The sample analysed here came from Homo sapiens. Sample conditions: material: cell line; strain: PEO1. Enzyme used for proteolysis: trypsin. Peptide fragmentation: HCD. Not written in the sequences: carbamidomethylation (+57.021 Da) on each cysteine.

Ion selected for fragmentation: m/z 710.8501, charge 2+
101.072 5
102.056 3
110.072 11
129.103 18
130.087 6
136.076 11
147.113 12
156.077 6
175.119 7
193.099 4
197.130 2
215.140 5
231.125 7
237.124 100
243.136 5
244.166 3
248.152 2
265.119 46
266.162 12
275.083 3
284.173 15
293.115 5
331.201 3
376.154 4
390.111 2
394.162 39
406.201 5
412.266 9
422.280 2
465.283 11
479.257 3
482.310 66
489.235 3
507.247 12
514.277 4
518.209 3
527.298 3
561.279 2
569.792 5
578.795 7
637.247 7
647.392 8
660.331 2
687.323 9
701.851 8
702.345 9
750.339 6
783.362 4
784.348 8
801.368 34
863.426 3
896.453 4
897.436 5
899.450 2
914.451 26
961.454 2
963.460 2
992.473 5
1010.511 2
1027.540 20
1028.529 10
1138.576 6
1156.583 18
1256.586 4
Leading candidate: TYELLNCDKHK
Reliability: confident
Modifications: only the fixed ones
Chemical formula: C61H97N17O20S
Calculated mass: 1419.6816 Da
Error: +2.8 ppm
Share of listed intensity explained: 75%
Bonds covered: 10 of 10
From protein: Ribosomal RNA small subunit methyltransferase NEP1 (EMG1, Q92979)
Observed mass: 1419.686 Da
Order not fixed by the main ion series: none
Assignments:
101.072 5 unassigned
102.056 3 Imm-E
110.072 11 Imm-H
129.103 18 y1-H2O
130.087 6 y1-NH3
136.076 11 Imm-Y
147.113 12 y1
156.077 6 unassigned
175.119 7 unassigned
193.099 4 unassigned
197.130 2 unassigned
215.140 5 int(EL-CO)
231.125 7 unassigned
237.124 100 a2
243.136 5 int(EL)
244.166 3 unassigned
248.152 2 unassigned
265.119 46 b2
266.162 12 y2-H2O
275.083 3 int(NC)
284.173 15 y2
293.115 5 int(YE)
331.201 3 unassigned
376.154 4 b3-H2O
390.111 2 int(NCD)
394.162 39 b3
406.201 5 int(YEL)
412.266 9 y3
422.280 2 unassigned
465.283 11 unassigned
479.257 3 unassigned
482.310 66 unassigned
489.235 3 b4-H2O
507.247 12 b4
514.277 4 y8^2
518.209 3 int(NCDK)
527.298 3 y4
561.279 2 unassigned
569.792 5 y9-H2O^2
578.795 7 y9^2
637.247 7 unassigned
647.392 8 unassigned
660.331 2 y10^2
687.323 9 y5
701.851 8 precursor-H2O^2
702.345 9 precursor-NH3^2
750.339 6 unassigned
783.362 4 y6-H2O
784.348 8 y6-NH3
801.368 34 y6
863.426 3 unassigned
896.453 4 y7-H2O
897.436 5 y7-NH3
899.450 2 unassigned
914.451 26 y7
961.454 2 unassigned
963.460 2 unassigned
992.473 5 unassigned
1010.511 2 y8-NH3
1027.540 20 y8
1028.529 10 unassigned
1138.576 6 y9-H2O
1156.583 18 y9
1256.586 4 b10-H2O